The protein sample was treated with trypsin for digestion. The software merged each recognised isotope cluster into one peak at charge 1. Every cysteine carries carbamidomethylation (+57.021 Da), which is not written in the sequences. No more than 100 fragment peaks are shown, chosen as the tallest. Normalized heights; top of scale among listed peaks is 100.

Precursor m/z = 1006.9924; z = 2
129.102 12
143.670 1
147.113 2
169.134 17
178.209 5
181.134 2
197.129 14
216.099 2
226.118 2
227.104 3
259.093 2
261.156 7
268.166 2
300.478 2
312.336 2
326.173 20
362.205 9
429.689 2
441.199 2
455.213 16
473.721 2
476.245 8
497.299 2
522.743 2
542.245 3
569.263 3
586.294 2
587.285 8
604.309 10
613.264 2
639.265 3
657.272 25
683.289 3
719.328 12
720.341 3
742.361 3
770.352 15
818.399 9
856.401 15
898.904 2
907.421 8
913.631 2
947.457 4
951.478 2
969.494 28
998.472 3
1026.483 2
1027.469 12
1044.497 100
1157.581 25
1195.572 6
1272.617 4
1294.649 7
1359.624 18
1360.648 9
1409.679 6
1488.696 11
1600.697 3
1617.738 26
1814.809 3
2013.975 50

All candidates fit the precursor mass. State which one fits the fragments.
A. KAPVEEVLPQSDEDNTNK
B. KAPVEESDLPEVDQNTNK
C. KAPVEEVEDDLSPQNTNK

Choice B (KAPVEESDLPEVDQNTNK). b and y ions matched: 8 for A, 21 for B and 10 for C.

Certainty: near certain
Peaks accounted for:
147.113: y1
261.156: y2
362.205: y3
476.245: y4
604.309: y5
719.328: y6
818.399: y7
947.457: y8
1044.497: y9
522.743: y9^2
1157.581: y10
1272.617: y11
1359.624: y12
1488.696: y13
1617.738: y14
907.421: y16^2
856.401: b8
969.494: b9
1195.572: b11
1294.649: b12
1409.679: b13
129.102: y1-H2O
586.294: y5-H2O
587.285: y5-NH3
1026.483: y9-H2O
1027.469: y9-NH3
1600.697: y14-NH3
898.904: y16-NH3^2
951.478: b9-H2O
998.472: precursor-NH3^2
169.134: internal PV-CO
197.129: internal PV
216.099: internal NT
227.104: internal PE
259.093: internal EE
268.166: internal APV
326.173: internal PVE
441.199: internal PEVD
455.213: internal PVEE
542.245: internal PVEES
657.272: internal PVEESD